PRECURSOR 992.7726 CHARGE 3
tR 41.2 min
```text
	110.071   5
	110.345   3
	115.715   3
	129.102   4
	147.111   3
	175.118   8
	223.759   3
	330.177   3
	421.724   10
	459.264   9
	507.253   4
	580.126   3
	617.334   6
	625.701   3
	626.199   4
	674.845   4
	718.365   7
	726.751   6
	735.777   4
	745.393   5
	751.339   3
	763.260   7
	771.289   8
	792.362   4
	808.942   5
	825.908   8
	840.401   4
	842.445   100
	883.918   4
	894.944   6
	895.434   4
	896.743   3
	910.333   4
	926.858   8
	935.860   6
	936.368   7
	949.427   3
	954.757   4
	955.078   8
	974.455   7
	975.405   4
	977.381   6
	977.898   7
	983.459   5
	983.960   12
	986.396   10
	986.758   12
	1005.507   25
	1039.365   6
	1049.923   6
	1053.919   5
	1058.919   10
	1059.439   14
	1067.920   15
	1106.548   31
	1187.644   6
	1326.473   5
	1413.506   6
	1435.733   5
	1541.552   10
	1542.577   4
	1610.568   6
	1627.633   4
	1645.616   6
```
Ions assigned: y1 +R at 175.12, y4 +GNI at 459.26, y6 +SA at 617.33, y7 +Q at 745.39, y8 +P at 842.45, y8++ at 421.72, y9 +Y at 1005.51, y10 +T at 1106.55, y11++ +K(gg) at 674.85, y12 +S at 1435.73, y12++ at 718.37, y15++ +SGA at 825.91, b5 at 626.20, b6 +H at 763.26, b7 +F at 910.33, b8 +E at 1039.37, b11 +ASE at 1326.47, b12 +S at 1413.51, b13++ +G at 735.78, b14 +A at 1541.55, b14++ at 771.29, b16++ +SK(gg) at 935.86, b17++ +T at 986.40, b18++ +Y at 1067.92, b13-H2O++ at 726.75, b15-H2O at 1610.57, b16-H2O++ at 926.86, b17-H2O++ at 977.38, b17-NH3++ at 977.90, b18-H2O++ at 1058.92, precursor-H2O+++ at 986.76, int(SK(gg)) at 330.18, int(K(gg)TY) at 507.25, immonium H at 110.07, b16++ M+1 at 936.37
Matches:
1) (ac)-SDDEHHFEASESGASK(gg)TYPQSAGNIR, confident
Modified residues: acetylation on the N-terminus and a diglycine remnant of ubiquitin on K16
Calculated mass: 2975.2918 Da
Backbone bonds with an ion: 16 of 25

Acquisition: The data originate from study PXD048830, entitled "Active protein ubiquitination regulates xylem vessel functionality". Sample from Arabidopsis thaliana. Experimental condition: material: seedling; treatment: dexamethasone (DEX); dose: 10 uM; time: 6 h; medium: Murashige and Skoog medium; extract: ubiquitin remnant (K-ε-GG) peptide immunoprecipitation. Cleaved with trypsin. Fragmentation by HCD; spectra measured on Q Exactive Plus.